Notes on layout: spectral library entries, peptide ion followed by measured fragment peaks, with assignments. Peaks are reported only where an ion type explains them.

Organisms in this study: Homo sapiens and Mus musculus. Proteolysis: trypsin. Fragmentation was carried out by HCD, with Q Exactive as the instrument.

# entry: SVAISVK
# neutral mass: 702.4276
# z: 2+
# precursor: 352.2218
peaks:
mass_to_charge 129.102; height 142; ion y1-H2O
mass_to_charge 130.086; height 91; ion y1-NH3
mass_to_charge 147.113; height 195; ion y1
mass_to_charge 157.134; height 120; ion internal AI-CO
mass_to_charge 159.113; height 999; ion a2
mass_to_charge 169.097; height 30; ion b2-H2O
mass_to_charge 173.128; height 24; ion internal IS-CO
mass_to_charge 185.128; height 92; ion internal AI
mass_to_charge 187.107; height 186; ion b2
mass_to_charge 201.123; height 26; ion internal IS
mass_to_charge 246.181; height 97; ion y2
mass_to_charge 254.150; height 116; ion internal AIS-H2O
mass_to_charge 258.145; height 29; ion b3
mass_to_charge 272.160; height 100; ion internal AIS
mass_to_charge 333.213; height 185; ion y3
mass_to_charge 446.298; height 64; ion y4
mass_to_charge 517.334; height 427; ion y5
Assignment confidence: 95%

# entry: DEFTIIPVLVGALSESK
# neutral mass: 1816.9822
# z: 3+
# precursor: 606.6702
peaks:
mass_to_charge 120.081; height 413; ion Imm-F
mass_to_charge 129.102; height 158; ion y1-H2O
mass_to_charge 147.113; height 159; ion y1
mass_to_charge 169.134; height 235; ion internal PV-CO
mass_to_charge 183.149; height 73; ion internal IP-CO
mass_to_charge 187.144; height 90; ion internal TI-CO
mass_to_charge 197.128; height 336; ion internal PV
mass_to_charge 211.143; height 92; ion internal IP
mass_to_charge 215.140; height 200; ion internal TI
mass_to_charge 217.082; height 541; ion a2
mass_to_charge 228.134; height 85; ion internal VGA
mass_to_charge 231.114; height 176; ion internal FT-H2O
mass_to_charge 234.144; height 295; ion y2
mass_to_charge 245.076; height 793; ion b2
mass_to_charge 249.124; height 92; ion internal FT
mass_to_charge 310.214; height 314; ion internal IPV
mass_to_charge 344.199; height 142; ion internal FTI-H2O
mass_to_charge 362.204; height 96; ion internal FTI
mass_to_charge 363.190; height 84; ion y3
mass_to_charge 392.143; height 215; ion b3
mass_to_charge 450.220; height 250; ion y4
mass_to_charge 475.184; height 528; ion b4-H2O
mass_to_charge 493.189; height 203; ion b4
mass_to_charge 545.290; height 80; ion y5-H2O
mass_to_charge 550.322; height 177; ion y11²⁺
mass_to_charge 563.301; height 212; ion y5
mass_to_charge 588.268; height 444; ion b5-H2O
mass_to_charge 634.341; height 186; ion y6
mass_to_charge 673.355; height 88; ion y7-H2O
mass_to_charge 691.363; height 999; ion y7
mass_to_charge 701.344; height 135; ion b6-H2O
mass_to_charge 719.356; height 193; ion b6
mass_to_charge 790.432; height 401; ion y8
mass_to_charge 903.509; height 324; ion y9
mass_to_charge 1002.580; height 125; ion y10
mass_to_charge 1099.634; height 315; ion y11
Assignment confidence: 99%

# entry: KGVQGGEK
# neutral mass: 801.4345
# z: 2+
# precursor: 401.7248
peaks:
mass_to_charge 102.055; height 188; ion Imm-E
mass_to_charge 129.102; height 999; ion y1-H2O
mass_to_charge 130.086; height 636; ion y1-NH3
mass_to_charge 147.113; height 928; ion y1
mass_to_charge 258.145; height 166; ion y2-H2O
mass_to_charge 392.719; height 71; ion p-H2O²⁺
mass_to_charge 393.212; height 83; ion p-NH3²⁺
mass_to_charge 499.298; height 152; ion a6
mass_to_charge 527.294; height 335; ion b6
mass_to_charge 617.329; height 98; ion y6
mass_to_charge 628.342; height 354; ion a7
mass_to_charge 656.336; height 429; ion b7
mass_to_charge 674.347; height 90; ion y7
Assignment confidence: 90%

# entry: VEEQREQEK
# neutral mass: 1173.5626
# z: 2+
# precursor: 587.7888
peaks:
mass_to_charge 101.071; height 411; ion Imm-Q
mass_to_charge 102.055; height 205; ion Imm-E
mass_to_charge 129.102; height 936; ion y1-H2O
mass_to_charge 130.086; height 336; ion y1-NH3
mass_to_charge 147.113; height 999; ion y1
mass_to_charge 201.123; height 692; ion a2
mass_to_charge 229.118; height 544; ion b2
mass_to_charge 258.146; height 456; ion y2-H2O
mass_to_charge 276.157; height 219; ion y2
mass_to_charge 409.213; height 219; ion y6²⁺
mass_to_charge 473.735; height 396; ion y7²⁺
mass_to_charge 538.250; height 471; ion y8²⁺
mass_to_charge 578.778; height 238; ion p-H2O²⁺
mass_to_charge 771.365; height 157; ion b6
mass_to_charge 800.381; height 147; ion y6-NH3
mass_to_charge 817.415; height 199; ion y6
mass_to_charge 899.422; height 221; ion b7
mass_to_charge 946.461; height 536; ion y7
mass_to_charge 1028.466; height 260; ion b8
mass_to_charge 1075.494; height 192; ion y8
Assignment confidence: 99%